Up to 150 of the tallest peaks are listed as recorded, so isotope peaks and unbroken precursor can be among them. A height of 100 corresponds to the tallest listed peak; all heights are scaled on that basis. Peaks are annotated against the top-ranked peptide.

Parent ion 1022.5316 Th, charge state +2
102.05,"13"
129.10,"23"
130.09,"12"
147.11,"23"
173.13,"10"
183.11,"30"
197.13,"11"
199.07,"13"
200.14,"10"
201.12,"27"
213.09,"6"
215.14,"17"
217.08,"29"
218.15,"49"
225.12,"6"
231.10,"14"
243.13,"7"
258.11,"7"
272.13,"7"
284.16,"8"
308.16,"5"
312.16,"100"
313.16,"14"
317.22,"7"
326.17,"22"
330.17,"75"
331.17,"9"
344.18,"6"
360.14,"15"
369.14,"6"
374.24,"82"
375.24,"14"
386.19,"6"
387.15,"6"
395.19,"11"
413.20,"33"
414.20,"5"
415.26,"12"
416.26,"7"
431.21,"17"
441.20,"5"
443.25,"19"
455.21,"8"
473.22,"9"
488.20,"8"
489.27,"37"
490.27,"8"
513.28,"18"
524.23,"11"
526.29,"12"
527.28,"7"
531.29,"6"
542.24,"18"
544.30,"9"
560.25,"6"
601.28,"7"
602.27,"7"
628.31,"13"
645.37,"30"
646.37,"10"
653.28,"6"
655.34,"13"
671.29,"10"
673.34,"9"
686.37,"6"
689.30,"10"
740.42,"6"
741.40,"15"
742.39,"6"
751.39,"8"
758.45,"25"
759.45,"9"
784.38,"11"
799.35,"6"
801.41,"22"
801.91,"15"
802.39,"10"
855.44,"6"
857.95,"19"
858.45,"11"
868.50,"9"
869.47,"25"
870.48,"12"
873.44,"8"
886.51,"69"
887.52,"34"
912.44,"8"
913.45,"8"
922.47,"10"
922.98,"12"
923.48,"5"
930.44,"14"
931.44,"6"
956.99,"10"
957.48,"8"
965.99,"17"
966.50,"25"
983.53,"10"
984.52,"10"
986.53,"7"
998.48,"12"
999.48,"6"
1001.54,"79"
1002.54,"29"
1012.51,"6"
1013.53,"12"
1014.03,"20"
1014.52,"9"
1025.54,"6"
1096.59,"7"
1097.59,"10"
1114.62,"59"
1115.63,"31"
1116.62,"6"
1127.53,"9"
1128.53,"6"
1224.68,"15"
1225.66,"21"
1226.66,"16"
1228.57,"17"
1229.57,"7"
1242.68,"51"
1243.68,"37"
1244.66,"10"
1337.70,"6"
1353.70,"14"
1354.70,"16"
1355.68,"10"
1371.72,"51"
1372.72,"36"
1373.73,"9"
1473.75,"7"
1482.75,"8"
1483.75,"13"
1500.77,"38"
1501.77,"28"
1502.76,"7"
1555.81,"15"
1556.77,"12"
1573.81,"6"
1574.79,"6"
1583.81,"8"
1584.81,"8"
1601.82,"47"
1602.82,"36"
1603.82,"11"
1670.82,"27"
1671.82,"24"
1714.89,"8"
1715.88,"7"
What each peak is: 147.11 (y1); 218.15 (y2); 317.22 (y3); 374.24 (y4); 489.27 (y5); 645.37 (y6); 758.45 (y7); 886.51 (y8); 1001.54 (y9); 1114.62 (y10); 1242.68 (y11); 1371.72 (y12); 686.37 (y12²⁺); 1500.77 (y13); 1601.82 (y14); 801.41 (y14²⁺); 1714.89 (y15); 857.95 (y15²⁺); 922.47 (y16²⁺); 965.99 (y17²⁺); 201.12 (b2); 330.17 (b3); 443.25 (b4); 544.30 (b5); 673.34 (b6); 802.39 (b7); 930.44 (b8); 1555.81 (b13); 1670.82 (b14); 129.10 (y1-H2O); 130.09 (y1-NH3); 200.14 (y2-H2O); 868.50 (y8-H2O); 869.47 (y8-NH3); 983.53 (y9-H2O); 984.52 (y9-NH3); 1097.59 (y10-NH3); 1224.68 (y11-H2O); 1225.66 (y11-NH3); 1353.70 (y12-H2O); 1354.70 (y12-NH3); 1482.75 (y13-H2O); 1483.75 (y13-NH3); 1583.81 (y14-H2O); 956.99 (y17-H2O²⁺); 183.11 (b2-H2O); 312.16 (b3-H2O); 526.29 (b5-H2O); 655.34 (b6-H2O); 784.38 (b7-H2O); 912.44 (b8-H2O); 173.13 (a2); 415.26 (a4); 1013.53 (precursor-H2O²⁺); 1014.03 (precursor-NH3²⁺); 197.13 (int LT-H2O); 199.07 (int SE-H2O); 213.09 (int TE-H2O); 215.14 (int LT); 217.08 (int SE); 225.12 (int EL-H2O); 231.10 (int TE); 243.13 (int EL); 258.11 (int EQ); 272.13 (int RD); 326.17 (int ELT-H2O); 344.18 (int ELT); 360.14 (int TEE); 369.14 (int EEQ-H2O); 387.15 (int EEQ); 431.21 (int SELT); 473.22 (int ELTE); 488.20 (int TEEQ); 513.28 (int DQLR); 102.05 (immonium E); 313.16 (b3-H2O+i); 331.17 (b3+i); 375.24 (y4+i); 490.27 (y5+i); 646.37 (y6+i); 759.45 (y7+i); 858.45 (y15²⁺+i); 870.48 (y8-NH3+i); 887.52 (y8+i); 931.44 (b8+i); 957.48 (y17-H2O²⁺+i); 966.50 (y17²⁺+i); 1002.54 (y9+i); 1014.52 (precursor-NH3²⁺+i); 1115.63 (y10+i); 1226.66 (y11-NH3+i); 1243.68 (y11+i); 1372.72 (y12+i); 1373.73 (y12+2i); 1501.77 (y13+i); 1584.81 (y14-H2O+i); 1602.82 (y14+i); 1603.82 (y14+2i); 1671.82 (b14+i)
Putative peptide: ISELTEEQIDQLRDGVAK, 99%
Elemental formula: C86H146N24O33 | Precursor mass error: +0.1 ppm | Share of listed intensity explained: 82% | Bonds covered: 17 of 17 | Protein match: Small ribosomal subunit protein uS13 (rpsM, Q9KP05) | Residues: 45-62 | Species: Vibrio cholerae | Measured neutral mass: 2043.049 Da | Order not shown by the fragments: none

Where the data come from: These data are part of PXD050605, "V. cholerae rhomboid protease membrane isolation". Sample: Vibrio cholerae O1 biovar El Tor str. N16961. Sample details: strain: N16961; material: membrane fraction; fraction: gel band 10. The digest was prepared with trypsin. What were the spectra measured on? Orbitrap Fusion Lumos.